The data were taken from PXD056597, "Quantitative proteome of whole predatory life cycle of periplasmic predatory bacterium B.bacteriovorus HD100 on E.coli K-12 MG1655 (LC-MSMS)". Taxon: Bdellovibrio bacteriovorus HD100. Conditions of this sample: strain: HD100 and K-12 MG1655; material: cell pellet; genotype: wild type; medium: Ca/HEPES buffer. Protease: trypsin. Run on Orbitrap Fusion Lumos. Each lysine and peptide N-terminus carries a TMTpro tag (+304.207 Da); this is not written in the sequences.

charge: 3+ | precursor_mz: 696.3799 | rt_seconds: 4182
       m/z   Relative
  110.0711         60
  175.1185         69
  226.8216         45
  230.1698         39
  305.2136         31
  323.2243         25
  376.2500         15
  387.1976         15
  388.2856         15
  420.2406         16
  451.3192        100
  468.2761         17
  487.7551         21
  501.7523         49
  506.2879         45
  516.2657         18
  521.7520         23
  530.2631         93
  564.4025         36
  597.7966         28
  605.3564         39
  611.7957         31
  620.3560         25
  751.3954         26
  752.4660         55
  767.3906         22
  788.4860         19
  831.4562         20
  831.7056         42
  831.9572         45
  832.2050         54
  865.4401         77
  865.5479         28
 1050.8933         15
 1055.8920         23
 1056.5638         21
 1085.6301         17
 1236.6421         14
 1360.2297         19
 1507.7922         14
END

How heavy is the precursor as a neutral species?
Result 2086.118 Da; calc: (m/z − 1.00728) × 3.

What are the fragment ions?
110.0711 = imm. H; 305.2136 = cleaved tag; 420.2406 = b1; 451.3192 = y1; 501.7523 = b6^2+; 521.7520 = b7-NH3^2+; 530.2631 = b7^2+; 564.4025 = y2; 611.7957 = b8^2+; 620.3560 = b3; 751.3954 = b4; 752.4660 = y4; 865.4401 = b5; 865.5479 = y5; 1085.6301 = y7

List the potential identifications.
DVTMNHGYLGMIK (0.99)

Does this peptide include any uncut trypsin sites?
None present.

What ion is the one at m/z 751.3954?
For m/z 751.3954, the assignment is b4: the first 4 residues (DVTM), charge 1+.

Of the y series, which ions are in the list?
y1, y2, y4, y5 and y7.